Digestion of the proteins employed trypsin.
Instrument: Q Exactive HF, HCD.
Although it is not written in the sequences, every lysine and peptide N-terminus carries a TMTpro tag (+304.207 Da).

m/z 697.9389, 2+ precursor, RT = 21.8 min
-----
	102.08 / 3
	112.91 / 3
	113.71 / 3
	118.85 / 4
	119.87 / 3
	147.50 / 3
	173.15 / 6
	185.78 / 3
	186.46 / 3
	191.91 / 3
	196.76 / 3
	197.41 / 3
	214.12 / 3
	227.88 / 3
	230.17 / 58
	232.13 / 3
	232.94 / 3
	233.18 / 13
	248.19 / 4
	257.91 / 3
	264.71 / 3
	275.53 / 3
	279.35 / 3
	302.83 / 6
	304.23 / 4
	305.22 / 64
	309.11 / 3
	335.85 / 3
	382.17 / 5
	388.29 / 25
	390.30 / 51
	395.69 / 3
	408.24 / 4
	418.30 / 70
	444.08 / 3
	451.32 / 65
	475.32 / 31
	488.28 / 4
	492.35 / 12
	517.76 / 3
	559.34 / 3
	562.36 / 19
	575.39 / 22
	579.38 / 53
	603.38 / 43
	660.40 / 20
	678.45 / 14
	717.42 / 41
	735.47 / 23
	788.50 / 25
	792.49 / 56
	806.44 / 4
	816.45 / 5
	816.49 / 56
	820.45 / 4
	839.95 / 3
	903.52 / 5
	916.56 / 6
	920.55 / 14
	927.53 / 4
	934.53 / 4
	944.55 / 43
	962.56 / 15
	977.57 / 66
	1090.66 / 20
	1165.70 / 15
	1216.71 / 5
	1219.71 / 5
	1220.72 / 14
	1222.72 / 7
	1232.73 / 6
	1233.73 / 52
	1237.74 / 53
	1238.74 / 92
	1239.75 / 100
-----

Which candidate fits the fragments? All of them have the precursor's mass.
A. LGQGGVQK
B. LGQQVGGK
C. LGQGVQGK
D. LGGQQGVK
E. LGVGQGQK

LGQGGVQK, labeled A. b and y ions matched in the spectrum: 14 for A, 8 for B, 10 for C, 8 for D and 8 for E.

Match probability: 99%
Annotated peaks: 418.30 is b_1 | 977.57 is y_7 | 451.32 is y_1 | 305.22 is intact tag | 792.49 is y_5 | 816.49 is b_6 | 579.38 is y_2 | 390.30 is a_1 | 944.55 is b_7 | 603.38 is b_3 | 717.42 is b_5 | 475.32 is b_2 | 788.50 is a_6 | 735.47 is y_4 | 575.39 is a_3 | 660.40 is b_4 | 562.36 is y_2-NH3 | 678.45 is y_3 | 920.55 is y_6 | 916.56 is a_7 | 903.52 is y_6-NH3 | 927.53 is b_7-NH3 | 214.12 is internal GGV